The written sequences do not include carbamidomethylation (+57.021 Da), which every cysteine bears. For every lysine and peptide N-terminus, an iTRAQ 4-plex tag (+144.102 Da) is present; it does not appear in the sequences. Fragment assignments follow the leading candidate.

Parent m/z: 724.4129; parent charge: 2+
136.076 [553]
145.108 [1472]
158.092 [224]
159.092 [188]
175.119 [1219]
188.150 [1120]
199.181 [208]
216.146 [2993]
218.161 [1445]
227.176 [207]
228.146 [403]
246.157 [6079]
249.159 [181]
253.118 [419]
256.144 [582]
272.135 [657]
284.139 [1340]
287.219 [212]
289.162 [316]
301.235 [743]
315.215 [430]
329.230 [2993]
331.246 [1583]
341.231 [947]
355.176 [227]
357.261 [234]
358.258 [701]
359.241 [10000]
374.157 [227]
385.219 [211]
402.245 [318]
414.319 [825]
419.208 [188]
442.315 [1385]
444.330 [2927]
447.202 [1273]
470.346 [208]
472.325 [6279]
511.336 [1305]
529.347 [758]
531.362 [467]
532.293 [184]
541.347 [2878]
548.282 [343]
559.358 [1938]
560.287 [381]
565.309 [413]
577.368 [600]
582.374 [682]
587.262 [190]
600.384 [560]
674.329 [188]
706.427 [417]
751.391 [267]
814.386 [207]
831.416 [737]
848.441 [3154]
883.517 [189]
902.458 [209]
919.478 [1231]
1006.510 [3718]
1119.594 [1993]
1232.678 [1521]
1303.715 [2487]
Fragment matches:
* 175.119 = y1 +R
* 289.162 = y2 +N
* 402.245 = y3 +L
* 565.309 = y4 +Y
* 751.391 = y5 +W
* 848.441 = y6 +P
* 919.478 = y7 +A
* 1006.510 = y8 +S
* 1119.594 = y9 +L
* 1232.678 = y10 +L
* 216.146 = b1 +A
* 329.230 = b2 +L
* 442.315 = b3 +L
* 529.347 = b4 +S
* 600.384 = b5 +A
* 883.517 = b7 +PW
* 158.092 = y1-NH3
* 272.135 = y2-NH3
* 385.219 = y3-NH3
* 548.282 = y4-NH3
* 831.416 = y6-NH3
* 902.458 = y7-NH3
* 511.336 = b4-H2O
* 582.374 = b5-H2O
* 188.150 = a1
* 301.235 = a2
* 414.319 = a3
* 355.176 = internal APW
* 447.202 = internal PWY
* 560.287 = internal PWYL
* 674.329 = internal PWYLN
* 136.076 = imm(Y)
* 159.092 = imm(W)
* 145.108 = tag ion
Leading candidate: ALLSAPWYLNR [99%]
Modifications: only the fixed ones; Monoisotopic mass: 1446.8105 Da; Precursor error: +0.5 ppm; Protein match: Beta-hexosaminidase subunit alpha (Hexa, P29416); Location: 413-423; Taxon: Mus musculus; Observed mass: 1446.811 Da; Residues the ladder does not order: none

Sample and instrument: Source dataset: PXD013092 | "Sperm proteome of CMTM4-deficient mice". Species of origin: Mus musculus. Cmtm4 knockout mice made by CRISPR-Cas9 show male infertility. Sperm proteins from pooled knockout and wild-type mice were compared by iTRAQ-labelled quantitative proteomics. Sample details: material: sperm; itraq mix: Cmtm4 knockout and wild type. Protease for the digest: trypsin. Spectra from Q Exactive.